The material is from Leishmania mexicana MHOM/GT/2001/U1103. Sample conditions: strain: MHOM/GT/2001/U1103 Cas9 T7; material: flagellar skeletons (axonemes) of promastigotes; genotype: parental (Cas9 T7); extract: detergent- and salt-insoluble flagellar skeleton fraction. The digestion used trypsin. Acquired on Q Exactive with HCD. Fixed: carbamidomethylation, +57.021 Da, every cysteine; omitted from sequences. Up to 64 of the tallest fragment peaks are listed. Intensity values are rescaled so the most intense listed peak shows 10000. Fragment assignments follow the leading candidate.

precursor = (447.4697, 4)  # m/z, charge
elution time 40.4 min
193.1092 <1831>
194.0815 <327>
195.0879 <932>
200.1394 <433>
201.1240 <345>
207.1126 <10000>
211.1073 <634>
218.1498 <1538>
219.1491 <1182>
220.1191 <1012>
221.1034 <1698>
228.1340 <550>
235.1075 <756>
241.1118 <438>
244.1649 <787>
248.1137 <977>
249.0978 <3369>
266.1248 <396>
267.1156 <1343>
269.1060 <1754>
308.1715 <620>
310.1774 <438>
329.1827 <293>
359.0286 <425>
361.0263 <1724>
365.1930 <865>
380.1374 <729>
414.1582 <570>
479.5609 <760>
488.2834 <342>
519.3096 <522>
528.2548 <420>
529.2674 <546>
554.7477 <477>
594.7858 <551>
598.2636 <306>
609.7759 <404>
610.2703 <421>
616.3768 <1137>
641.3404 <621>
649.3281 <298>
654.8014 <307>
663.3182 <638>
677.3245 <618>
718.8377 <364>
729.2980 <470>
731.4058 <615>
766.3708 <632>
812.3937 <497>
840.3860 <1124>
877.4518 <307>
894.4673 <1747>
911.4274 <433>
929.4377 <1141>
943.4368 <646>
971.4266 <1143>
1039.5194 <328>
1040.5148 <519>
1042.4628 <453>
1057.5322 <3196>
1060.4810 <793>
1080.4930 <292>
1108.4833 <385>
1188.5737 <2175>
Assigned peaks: 200.1394 -> y2-H2O, 201.1240 -> y2-NH3, 207.1126 -> a2, 218.1498 -> y2, 228.1340 -> int(VQ), 235.1075 -> b2, 241.1118 -> int(HM-CO), 266.1248 -> int(QH), 269.1060 -> int(HM), 329.1827 -> y3-H2O, 365.1930 -> int(VQH), 529.2674 -> y8(2+), 594.7858 -> y9(2+), 598.2636 -> int(YYDR), 616.3768 -> y5, 654.8014 -> y10-NH3(2+), 663.3182 -> y10(2+), 718.8377 -> y11-NH3(2+), 731.4058 -> y6, 894.4673 -> y7, 1039.5194 -> y8-H2O, 1057.5322 -> y8, 1188.5737 -> y9
Plausible peptides:
1. SFVQHMYYDRLEAK: firm
Elemental formula: C81H119N21O23S | Calculated mass: 1785.8508 Da | Matched intensity: 48% | Bonds covered: 8 of 13 | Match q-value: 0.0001 | Source protein: Uncharacterized protein (LMXM_36_1290, E9ASP8) | Residues: 139-152 | Measured neutral mass: 1785.850 Da